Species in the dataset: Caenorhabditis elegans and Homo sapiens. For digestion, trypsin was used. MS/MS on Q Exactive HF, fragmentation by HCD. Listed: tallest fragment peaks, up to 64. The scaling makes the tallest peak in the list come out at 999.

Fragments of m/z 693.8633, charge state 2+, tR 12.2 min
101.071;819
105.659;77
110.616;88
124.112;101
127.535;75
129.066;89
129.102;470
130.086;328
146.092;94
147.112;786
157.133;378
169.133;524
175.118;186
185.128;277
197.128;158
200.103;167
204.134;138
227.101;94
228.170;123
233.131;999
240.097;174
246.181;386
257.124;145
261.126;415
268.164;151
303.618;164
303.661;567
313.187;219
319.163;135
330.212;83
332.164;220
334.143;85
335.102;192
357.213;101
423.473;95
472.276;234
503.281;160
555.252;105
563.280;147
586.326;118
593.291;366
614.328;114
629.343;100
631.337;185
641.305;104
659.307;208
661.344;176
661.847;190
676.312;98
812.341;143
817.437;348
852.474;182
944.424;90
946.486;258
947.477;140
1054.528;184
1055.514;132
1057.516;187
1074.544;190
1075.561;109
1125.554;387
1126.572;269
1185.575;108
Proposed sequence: LAQQEK(cm)QEQVK - fair
Ions assigned: 147.112 is y1+, 246.181 is y2+, 503.281 is y4+, 631.337 is y5+, 817.437 is y6+, 946.486 is y7+, 1074.544 is y8+, 185.128 is b2+, 313.187 is b3+, 129.102 is y1-H2O+, 130.086 is y1-NH3+, 228.170 is y2-H2O+, 357.213 is y3-NH3+, 1057.516 is y8-NH3+, 1185.575 is y9-NH3+, 593.291 is y9-NH3++, 157.133 is a2+, 101.071 is imm Q